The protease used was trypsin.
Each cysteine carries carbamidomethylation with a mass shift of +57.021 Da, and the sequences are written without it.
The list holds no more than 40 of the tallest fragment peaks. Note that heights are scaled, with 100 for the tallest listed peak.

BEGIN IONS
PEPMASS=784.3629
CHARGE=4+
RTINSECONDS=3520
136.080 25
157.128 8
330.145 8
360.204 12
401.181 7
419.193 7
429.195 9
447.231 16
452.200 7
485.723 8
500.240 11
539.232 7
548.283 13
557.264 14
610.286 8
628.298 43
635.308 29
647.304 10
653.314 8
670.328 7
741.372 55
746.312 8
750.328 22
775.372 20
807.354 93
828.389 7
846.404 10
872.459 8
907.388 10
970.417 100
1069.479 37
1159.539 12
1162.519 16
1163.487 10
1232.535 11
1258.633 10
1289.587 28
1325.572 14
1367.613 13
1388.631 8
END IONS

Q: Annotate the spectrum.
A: 360.20 y3 | 447.23 y4 | 548.28 y5 | 635.31 y6 | 750.33 y7 | 807.35 y8 | 970.42 y9 | 485.72 y9++ | 1069.48 y10 | 1232.54 y11 | 1289.59 y12 | 1388.63 y13 | 429.20 b4 | 500.24 b5 | 628.30 b6 | 741.37 b7 | 1258.63 b12 | 610.29 b6-H2O | 419.19 PYSA internal | 647.30 PYSAVE internal

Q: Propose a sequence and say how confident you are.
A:
* ALEDAQIPYSAVEQACVGYVYGDSTSGQR, probability 0.99

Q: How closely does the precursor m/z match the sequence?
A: We calculate m/z 784.3647, so the error is -2.3 ppm.

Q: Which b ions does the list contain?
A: b4, b5, b6, b7 and b12.

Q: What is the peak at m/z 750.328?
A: m/z 750.328: y7, the last 7 residues (DSTSGQR), charge 1+.